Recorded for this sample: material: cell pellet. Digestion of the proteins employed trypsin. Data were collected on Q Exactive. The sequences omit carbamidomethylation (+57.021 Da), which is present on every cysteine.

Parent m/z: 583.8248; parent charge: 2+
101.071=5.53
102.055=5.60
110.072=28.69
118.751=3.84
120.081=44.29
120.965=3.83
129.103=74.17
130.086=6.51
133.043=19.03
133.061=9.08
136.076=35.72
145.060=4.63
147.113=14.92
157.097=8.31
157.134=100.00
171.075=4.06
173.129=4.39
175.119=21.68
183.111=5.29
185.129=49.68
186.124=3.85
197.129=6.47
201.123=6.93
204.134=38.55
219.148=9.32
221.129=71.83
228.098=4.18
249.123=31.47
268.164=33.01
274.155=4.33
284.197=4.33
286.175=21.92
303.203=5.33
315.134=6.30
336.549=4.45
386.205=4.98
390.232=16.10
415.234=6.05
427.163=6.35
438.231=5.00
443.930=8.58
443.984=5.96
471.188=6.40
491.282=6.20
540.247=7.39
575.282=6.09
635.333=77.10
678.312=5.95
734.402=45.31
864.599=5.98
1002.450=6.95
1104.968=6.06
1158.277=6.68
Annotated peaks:
mz,ion
147.113,y_1 +K
204.134,y_2 +G
303.203,y_3 +V
390.232,y_4 +S
491.282,y_5 +T
635.333,y_7 +GS
734.402,y_8 +V
185.129,b_2 +AI
286.175,b_3 +T
129.103,y_1-H2O
130.086,y_1-NH3
186.124,y_2-H2O
268.164,b_3-H2O
415.234,b_4-H2O
157.134,a_2
145.060,int(GS)
157.097,int(VG)
221.129,int(TF-CO)
249.123,int(TF)
120.081,imm(F)
Peptide matches:
1) AITFVGSTSVGK 99%
Modified residues: none | Chemical formula: C52H87N13O17 | Calculated monoisotopic mass: 1165.6343 Da | Share of listed intensity explained: 71% | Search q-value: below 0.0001 | Precursor neutral mass: 1165.635 Da | Residues whose order the peaks leave open: A1-I2, G6-S7